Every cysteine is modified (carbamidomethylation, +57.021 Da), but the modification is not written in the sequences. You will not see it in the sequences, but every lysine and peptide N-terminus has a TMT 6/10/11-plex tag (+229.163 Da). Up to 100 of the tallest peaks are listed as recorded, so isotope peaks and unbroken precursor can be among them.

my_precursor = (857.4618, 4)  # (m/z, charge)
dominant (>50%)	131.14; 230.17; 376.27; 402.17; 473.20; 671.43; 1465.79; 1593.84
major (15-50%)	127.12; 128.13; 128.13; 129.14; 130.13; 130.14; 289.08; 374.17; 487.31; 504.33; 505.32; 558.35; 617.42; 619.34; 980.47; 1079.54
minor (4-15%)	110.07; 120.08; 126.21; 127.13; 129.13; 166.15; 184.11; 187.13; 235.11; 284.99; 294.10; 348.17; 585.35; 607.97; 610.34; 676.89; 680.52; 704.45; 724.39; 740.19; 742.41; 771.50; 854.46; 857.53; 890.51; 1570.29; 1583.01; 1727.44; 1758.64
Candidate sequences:
  SGLAIVSQHDLDQLQADAINAFGESLQK (confidence 90%)
Molecular formula: C144[13C]8H246N38[15N]2O49; Calculated monoisotopic mass: 3425.8196 Da; Intensity explained: 61%; From protein: Nuclear pore complex protein Nup205 (NUP205, Q92621); Species: Homo sapiens; Order not shown by the fragments: S1-L3, V6-D10, L11-D12, L14-F22, G23-E24
Annotated peaks:
- y1, 376.27
- b13, 1593.84
- tag reporter, 131.14
- b12, 1465.79
- intact tag, 230.17
- b5, 671.43
- tag reporter, 130.14
- b10^2, 619.34
- b3, 487.31
- tag reporter, 130.13
- tag reporter, 128.13
- tag reporter, 127.12
- tag reporter, 128.13
- tag reporter, 129.14
- y2, 504.33
- b4, 558.35
- y3, 617.42
- tag reporter, 129.13
- y4, 704.45
- Imm-F, 120.08
- tag reporter, 127.13
- b12-H2O^2, 724.39
- y6, 890.51
- b10-H2O^2, 610.34
- Imm-H, 110.07

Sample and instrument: Species: Homo sapiens. Sample details: strain: hiPSC-derived retinal pigment epithelium (from IMR-90 fibroblast iPSCs); material: cells. Protease for the digest: trypsin. Measured on Q Exactive. Note that fragments of known charge are reported as if singly charged.